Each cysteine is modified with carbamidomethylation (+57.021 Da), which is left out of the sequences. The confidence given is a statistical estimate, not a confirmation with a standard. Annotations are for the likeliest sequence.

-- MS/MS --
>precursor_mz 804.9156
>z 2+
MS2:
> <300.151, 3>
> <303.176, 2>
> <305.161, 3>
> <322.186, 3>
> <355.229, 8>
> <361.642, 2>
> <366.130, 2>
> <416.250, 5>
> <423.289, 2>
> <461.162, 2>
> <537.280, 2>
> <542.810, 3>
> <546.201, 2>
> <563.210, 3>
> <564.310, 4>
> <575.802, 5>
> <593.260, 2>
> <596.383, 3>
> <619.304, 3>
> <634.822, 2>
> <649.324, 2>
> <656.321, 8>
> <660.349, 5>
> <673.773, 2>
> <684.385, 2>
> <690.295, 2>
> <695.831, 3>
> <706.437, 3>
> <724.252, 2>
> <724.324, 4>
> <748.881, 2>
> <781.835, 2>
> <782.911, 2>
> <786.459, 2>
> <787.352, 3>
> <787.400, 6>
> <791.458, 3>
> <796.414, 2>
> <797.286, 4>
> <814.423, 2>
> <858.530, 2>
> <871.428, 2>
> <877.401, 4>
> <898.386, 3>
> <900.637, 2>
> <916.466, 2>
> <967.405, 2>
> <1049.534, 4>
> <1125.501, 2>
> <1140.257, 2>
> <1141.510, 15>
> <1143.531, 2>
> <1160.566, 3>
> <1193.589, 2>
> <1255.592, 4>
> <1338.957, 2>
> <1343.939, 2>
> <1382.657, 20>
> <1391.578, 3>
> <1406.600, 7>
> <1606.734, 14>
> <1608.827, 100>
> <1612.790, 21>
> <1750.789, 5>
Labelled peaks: y3+ +GAR at 303.176, y10+ at 1141.510, y12++ +GI at 656.321, y13+ +A at 1382.657, b4+ at 355.229, b6+ +IQ at 596.383, b11+ at 1193.589, precursor-NH3++ at 796.414, precursor+ at 1608.827
Proposed sequence: LIAGIQHGCQDIGAR
Probability: 0.98
Modifications: only the fixed ones | Monoisotopic mass: 1607.8202 Da | Explained intensity: 47% | Backbone bonds with an ion: 7 of 14 | Order not fixed by the main ion series: H7-D11, G13-R15

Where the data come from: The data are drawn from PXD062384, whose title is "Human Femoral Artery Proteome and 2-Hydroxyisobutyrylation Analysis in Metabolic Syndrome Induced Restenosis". The sample was prepared from Homo sapiens. Proteolysis: trypsin. Spectra from timsTOF Pro. Note that fragments of known charge are reported as if singly charged.